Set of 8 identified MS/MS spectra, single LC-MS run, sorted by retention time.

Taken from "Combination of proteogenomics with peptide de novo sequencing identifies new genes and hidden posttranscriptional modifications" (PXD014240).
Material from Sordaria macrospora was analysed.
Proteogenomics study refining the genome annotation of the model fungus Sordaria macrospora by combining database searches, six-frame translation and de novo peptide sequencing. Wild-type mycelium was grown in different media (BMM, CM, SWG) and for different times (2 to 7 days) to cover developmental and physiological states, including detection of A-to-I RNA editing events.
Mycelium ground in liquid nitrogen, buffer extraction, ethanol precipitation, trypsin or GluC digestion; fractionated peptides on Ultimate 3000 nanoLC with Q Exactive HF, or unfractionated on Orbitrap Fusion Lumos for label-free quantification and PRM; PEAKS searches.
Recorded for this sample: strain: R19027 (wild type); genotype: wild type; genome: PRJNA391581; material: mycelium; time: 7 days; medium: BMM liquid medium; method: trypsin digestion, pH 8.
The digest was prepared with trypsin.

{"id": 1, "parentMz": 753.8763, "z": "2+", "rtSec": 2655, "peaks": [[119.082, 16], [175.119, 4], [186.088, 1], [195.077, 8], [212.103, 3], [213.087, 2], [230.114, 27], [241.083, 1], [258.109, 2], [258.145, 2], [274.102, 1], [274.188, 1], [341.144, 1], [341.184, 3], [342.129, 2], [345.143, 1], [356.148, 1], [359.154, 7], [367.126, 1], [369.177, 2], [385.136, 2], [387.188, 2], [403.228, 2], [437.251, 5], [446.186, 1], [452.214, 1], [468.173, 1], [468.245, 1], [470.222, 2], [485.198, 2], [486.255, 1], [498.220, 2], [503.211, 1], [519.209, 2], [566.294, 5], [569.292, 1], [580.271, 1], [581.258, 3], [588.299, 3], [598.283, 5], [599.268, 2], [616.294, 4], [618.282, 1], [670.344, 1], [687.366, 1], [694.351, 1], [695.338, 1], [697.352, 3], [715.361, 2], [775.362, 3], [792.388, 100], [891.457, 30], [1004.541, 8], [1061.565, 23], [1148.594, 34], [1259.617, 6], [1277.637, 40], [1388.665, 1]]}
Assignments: y6 = 792.388 | y11 = 1277.637 | y10 = 1148.594 | y7 = 891.457 | b2 = 230.114 | y9 = 1061.565 | y8 = 1004.541 | b3 = 359.154 | y11-H2O = 1259.617 | y4 = 566.294 | b6-H2O = 598.283 | y3 = 437.251 | b6 = 616.294 | y1 = 175.119 | y6-NH3 = 775.362 | b2-H2O = 212.103 | a6 = 588.299 | b7-H2O = 697.352 | internal QE = 258.109 | b2-NH3 = 213.087 | b3-NH3 = 342.129 | b6-NH3 = 599.268 | internal SGL = 258.145 | b7 = 715.361 | internal PEEY = 519.209 | b5-H2O = 485.198 | internal ESGL = 387.188 | b5 = 503.211 | b4 = 446.186 | y5 = 695.338 | y12-NH3 = 1388.665 | internal PEE = 356.148 | internal ESG = 274.102 | a7 = 687.366 | b3-H2O = 341.144 | internal QES = 345.143 | y12-H2O++ = 694.351 | y2 = 274.188
Proposed peptides:
- TQESGLVPEEYVR, probability 99%
Theoretical neutral mass: 1505.7362 Da | Share of listed intensity explained: 87%

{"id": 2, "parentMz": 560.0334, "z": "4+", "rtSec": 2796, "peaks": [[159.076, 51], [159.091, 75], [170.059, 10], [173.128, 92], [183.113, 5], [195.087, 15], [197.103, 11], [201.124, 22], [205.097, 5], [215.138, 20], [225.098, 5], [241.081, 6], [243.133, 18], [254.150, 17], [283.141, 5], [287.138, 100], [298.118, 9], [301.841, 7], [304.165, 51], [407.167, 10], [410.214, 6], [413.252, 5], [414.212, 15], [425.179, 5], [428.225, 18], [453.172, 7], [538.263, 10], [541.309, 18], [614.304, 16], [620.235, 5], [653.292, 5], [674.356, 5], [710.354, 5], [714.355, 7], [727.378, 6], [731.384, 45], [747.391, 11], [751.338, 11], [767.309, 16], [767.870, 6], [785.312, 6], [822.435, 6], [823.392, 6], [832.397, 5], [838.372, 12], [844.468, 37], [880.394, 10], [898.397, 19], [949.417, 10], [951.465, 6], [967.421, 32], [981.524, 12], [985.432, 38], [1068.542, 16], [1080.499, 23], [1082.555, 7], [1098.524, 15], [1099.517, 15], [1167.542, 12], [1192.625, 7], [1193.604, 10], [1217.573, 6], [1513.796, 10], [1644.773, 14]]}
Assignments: W immonium = 159.091 | b2 = 159.076 | y2 = 304.165 | y6 = 731.384 | y7 = 844.468 | internal GNKQ = 428.225 | b3-H2O = 254.150 | y9 = 1068.542 | y3-H2O = 414.212 | y8 = 981.524 | b9 = 838.372 | y14 = 1513.796 | y6-NH3 = 714.355 | internal EEGH = 453.172 | internal LGNK = 413.252 | y5 = 674.356
Proposed peptides:
- ASIEEGHGGAFISHLGNKQWV, probability 90%
Theoretical neutral mass: 2236.1025 Da | Share of listed intensity explained: 35%

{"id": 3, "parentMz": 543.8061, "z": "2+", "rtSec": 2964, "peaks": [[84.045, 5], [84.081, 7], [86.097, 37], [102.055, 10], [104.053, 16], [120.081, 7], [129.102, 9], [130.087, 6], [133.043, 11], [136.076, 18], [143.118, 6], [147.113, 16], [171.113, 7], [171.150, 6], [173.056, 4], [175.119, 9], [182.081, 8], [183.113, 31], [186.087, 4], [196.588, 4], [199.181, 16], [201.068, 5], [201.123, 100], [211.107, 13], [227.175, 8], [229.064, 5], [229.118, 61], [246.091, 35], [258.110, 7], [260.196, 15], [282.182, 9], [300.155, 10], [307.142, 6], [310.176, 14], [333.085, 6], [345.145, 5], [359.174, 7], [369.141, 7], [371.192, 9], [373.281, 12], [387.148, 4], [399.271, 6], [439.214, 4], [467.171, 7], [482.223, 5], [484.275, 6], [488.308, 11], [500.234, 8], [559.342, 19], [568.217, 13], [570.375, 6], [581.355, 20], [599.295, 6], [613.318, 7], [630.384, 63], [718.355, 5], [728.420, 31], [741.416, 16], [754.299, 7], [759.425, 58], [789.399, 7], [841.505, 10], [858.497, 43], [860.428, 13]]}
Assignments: a2 = 201.123 | y6 = 630.384 | b2 = 229.118 | y7 = 759.425 | y8 = 858.497 | L/I immonium = 86.097 | y5 = 559.342 | internal LL-CO = 199.181 | y7-H2O = 741.416 | y1 = 147.113 | y2 = 260.196 | b3-H2O = 310.176 | b2-H2O = 211.107 | y3 = 373.281 | y4 = 488.308 | a1 = 102.055 | internal VEA = 300.155 | y1-H2O = 129.102 | internal VEAA = 371.192 | internal LL = 227.175 | internal AAD = 258.110 | K-NH3 immonium = 84.081 | y1-NH3 = 130.087 | E-H2O immonium = 84.045 | internal EAAD = 387.148 | b4-H2O = 439.214
Proposed peptides:
- EVVEAADLLK, probability 99%
Theoretical neutral mass: 1085.5968 Da | Share of listed intensity explained: 61%

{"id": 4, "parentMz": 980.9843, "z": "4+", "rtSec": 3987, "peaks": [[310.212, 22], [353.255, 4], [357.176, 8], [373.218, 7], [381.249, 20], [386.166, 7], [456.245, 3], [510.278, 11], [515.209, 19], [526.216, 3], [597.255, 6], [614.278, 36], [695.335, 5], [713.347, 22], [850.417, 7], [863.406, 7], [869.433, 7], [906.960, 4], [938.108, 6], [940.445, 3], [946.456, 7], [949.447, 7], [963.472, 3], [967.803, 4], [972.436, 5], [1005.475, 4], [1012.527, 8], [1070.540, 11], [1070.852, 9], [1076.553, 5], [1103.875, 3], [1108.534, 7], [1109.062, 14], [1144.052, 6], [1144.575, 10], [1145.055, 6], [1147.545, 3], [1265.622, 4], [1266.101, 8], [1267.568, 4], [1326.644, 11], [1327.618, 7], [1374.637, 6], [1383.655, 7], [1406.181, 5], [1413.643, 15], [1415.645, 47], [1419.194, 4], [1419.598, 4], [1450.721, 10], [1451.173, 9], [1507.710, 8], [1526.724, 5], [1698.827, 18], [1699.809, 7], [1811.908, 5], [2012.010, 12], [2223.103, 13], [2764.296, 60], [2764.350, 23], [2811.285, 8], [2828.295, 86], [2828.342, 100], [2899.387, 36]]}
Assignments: y26 = 2828.342 | b6 = 614.278 | y27 = 2899.387 | internal PVI = 310.212 | b7 = 713.347 | internal PVIA = 381.249 | b5 = 515.209 | y15 = 1698.827 | y12 = 1413.643 | b22 = 2223.103 | y18 = 2012.010 | y11 = 1326.644 | y4 = 510.278 | y26-NH3 = 2811.285 | internal QEV = 357.176 | b4 = 386.166 | y20++ = 1108.534 | y3 = 373.218 | y7 = 863.406 | b6-NH3 = 597.255 | y21++ = 1144.052 | b11-NH3 = 1076.553 | y13 = 1526.724 | y16 = 1811.908 | b7-H2O = 695.335 | y26-NH3++ = 1406.181 | internal QEVV = 456.245
Proposed peptides:
- DAAQEVVPVIAPSDNQAGM(ox)SLITALSPTHQSHEHPTR, probability 90%
Theoretical neutral mass: 3919.9123 Da | Share of listed intensity explained: 50%

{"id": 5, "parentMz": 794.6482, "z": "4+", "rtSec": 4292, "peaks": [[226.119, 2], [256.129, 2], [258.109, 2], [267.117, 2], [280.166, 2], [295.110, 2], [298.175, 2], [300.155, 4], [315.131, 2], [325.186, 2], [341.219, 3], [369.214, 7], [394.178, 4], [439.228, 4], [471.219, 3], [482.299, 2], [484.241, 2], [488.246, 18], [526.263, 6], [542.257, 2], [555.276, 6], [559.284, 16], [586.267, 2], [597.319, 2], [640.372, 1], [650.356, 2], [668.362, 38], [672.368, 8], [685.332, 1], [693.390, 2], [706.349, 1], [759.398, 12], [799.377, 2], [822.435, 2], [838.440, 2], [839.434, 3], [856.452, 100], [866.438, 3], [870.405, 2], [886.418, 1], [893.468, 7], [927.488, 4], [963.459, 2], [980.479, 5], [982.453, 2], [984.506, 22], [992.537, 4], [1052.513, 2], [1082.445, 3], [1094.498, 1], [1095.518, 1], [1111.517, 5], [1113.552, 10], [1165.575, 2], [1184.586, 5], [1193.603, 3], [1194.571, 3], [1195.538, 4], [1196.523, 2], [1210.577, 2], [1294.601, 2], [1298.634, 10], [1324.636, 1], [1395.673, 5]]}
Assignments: y8 = 856.452 | b7 = 668.362 | y10 = 984.506 | y4 = 488.246 | y5 = 559.284 | y7 = 759.398 | y11 = 1113.552 | y13 = 1298.634 | y6 = 672.368 | internal PTGL = 369.214 | b10 = 893.468 | b6 = 555.276 | internal PGAVNS = 526.263 | y12 = 1184.586 | y9 = 927.488 | b11 = 992.537 | b3 = 300.155 | internal PGAVN = 439.228 | b13 = 1193.603 | y8-NH3 = 839.434 | y4-NH3 = 471.219 | y10-NH3++ = 484.241 | internal AEG = 258.109 | internal PTG = 256.129 | b9 = 822.435 | b7-H2O = 650.356 | internal NAE = 315.131 | internal PGA = 226.119 | internal GLPG = 325.186 | y8-H2O = 838.440 | y5-NH3 = 542.257 | internal PSI = 298.175 | internal PTAANM = 586.267 | internal PSI-H2O = 280.166
Proposed peptides:
- LADPTGLPGAVNSPTAANMVNAEGAPSIAPSER, probability 99%
Theoretical neutral mass: 3174.5615 Da | Share of listed intensity explained: 81%

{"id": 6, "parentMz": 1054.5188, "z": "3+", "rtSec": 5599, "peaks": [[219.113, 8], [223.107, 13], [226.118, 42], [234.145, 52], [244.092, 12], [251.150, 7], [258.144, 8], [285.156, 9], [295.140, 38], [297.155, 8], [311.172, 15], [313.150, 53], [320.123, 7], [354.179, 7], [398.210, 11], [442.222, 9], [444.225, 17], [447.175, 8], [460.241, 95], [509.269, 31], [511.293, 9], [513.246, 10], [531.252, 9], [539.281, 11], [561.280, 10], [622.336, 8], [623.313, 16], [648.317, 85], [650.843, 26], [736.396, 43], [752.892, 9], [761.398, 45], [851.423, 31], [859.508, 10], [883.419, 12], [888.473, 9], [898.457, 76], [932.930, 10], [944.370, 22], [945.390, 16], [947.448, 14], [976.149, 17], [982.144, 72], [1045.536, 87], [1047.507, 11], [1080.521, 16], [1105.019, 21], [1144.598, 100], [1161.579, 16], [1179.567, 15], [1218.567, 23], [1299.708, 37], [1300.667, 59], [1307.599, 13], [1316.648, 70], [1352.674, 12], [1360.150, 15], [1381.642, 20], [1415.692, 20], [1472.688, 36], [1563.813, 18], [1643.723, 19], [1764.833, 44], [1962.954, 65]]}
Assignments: y10 = 1144.598 | y4 = 460.241 | y9 = 1045.536 | y6 = 648.317 | y8 = 898.457 | y12 = 1300.667 | internal PGAS = 313.150 | y2 = 234.145 | y7 = 761.398 | y16 = 1764.833 | internal APG = 226.118 | internal PGASPV = 509.269 | y12++ = 650.843 | y13 = 1415.692 | b5 = 444.225 | b12-H2O = 1179.567 | internal PVN = 311.172 | internal DQ = 244.092 | internal PVNID = 539.281 | b6-H2O = 513.246 | y5 = 561.280 | b6 = 531.252 | y4-H2O = 442.222 | internal APGA = 297.155 | b2 = 219.113 | y11++ = 622.336 | internal FDG = 320.123 | internal HI = 251.150
Proposed peptides:
- FAPGASPVNIDQTVSDFDGVVFHISTPESK, probability 99%
Theoretical neutral mass: 3160.5353 Da | Share of listed intensity explained: 55%

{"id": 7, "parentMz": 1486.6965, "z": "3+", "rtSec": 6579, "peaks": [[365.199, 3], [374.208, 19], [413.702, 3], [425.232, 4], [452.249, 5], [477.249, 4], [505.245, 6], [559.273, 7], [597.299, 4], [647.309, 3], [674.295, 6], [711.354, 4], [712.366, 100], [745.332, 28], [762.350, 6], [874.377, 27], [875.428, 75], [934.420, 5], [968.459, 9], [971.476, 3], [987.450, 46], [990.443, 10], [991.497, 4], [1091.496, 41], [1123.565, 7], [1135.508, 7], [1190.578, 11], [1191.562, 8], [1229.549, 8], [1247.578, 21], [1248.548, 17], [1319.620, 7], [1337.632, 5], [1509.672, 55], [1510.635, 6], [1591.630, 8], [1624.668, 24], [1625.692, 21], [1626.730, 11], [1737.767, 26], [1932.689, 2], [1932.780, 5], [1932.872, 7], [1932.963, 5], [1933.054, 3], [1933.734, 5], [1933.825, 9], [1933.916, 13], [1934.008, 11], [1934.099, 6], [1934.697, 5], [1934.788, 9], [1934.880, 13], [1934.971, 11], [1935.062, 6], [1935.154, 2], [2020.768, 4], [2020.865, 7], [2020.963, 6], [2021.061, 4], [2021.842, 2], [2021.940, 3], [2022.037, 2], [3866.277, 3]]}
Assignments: y6 = 712.366 | y7 = 875.428 | y13 = 1509.672 | b9 = 987.450 | y9 = 1091.496 | b8 = 874.377 | y15 = 1737.767 | b11 = 1247.578 | internal IPY = 374.208 | y17 = 1933.916 | y10 = 1190.578 | y8 = 990.443 | b11-H2O = 1229.549 | y11-H2O = 1319.620 | y18 = 2020.963 | internal PIYM = 505.245 | y11 = 1337.632 | y4 = 452.249 | y5-H2O = 597.299
Proposed peptides:
- EIADKDSDIPYPGSSTAPIYMWSPVIDGDFVTDYPYSAFK, probability 90%
Theoretical neutral mass: 4457.0614 Da | Share of listed intensity explained: 60%

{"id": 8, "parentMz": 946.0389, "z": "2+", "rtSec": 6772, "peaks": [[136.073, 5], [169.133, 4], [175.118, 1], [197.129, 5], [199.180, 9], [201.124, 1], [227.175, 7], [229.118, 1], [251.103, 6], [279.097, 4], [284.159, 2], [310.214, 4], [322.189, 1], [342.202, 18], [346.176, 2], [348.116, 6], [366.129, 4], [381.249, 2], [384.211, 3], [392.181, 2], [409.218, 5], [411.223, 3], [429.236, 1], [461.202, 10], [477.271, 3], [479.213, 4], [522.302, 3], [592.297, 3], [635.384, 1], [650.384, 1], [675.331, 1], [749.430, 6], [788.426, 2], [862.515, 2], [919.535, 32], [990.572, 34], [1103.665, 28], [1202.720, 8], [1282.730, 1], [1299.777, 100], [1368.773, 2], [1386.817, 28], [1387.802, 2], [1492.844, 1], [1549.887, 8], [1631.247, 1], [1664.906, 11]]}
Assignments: y12 = 1299.777 | y9 = 990.572 | y8 = 919.535 | y13 = 1386.817 | y10 = 1103.665 | b3 = 342.202 | y15 = 1664.906 | a2 = 199.180 | y14 = 1549.887 | y11 = 1202.720 | b2 = 227.175 | y6 = 749.430 | internal DYS-H2O = 348.116 | internal YS = 251.103 | Y immonium = 136.073 | internal PV = 197.129 | y3 = 409.218 | internal PV-CO = 169.133 | internal DYS = 366.129 | internal PVL = 310.214 | internal DY = 279.097 | internal LDYS = 479.213 | b5 = 592.297 | y4 = 522.302 | internal SPV = 284.159 | internal LDY = 392.181 | y7 = 862.515 | b7 = 788.426 | internal PVLA = 381.249 | internal LD = 229.118 | internal LS = 201.124 | y2 = 322.189 | y5 = 635.384 | y1 = 175.118 | y12++ = 650.384
Proposed peptides:
- ILDYSPVLAGLNLLSFR, probability 99%
Theoretical neutral mass: 1890.0615 Da | Share of listed intensity explained: 92%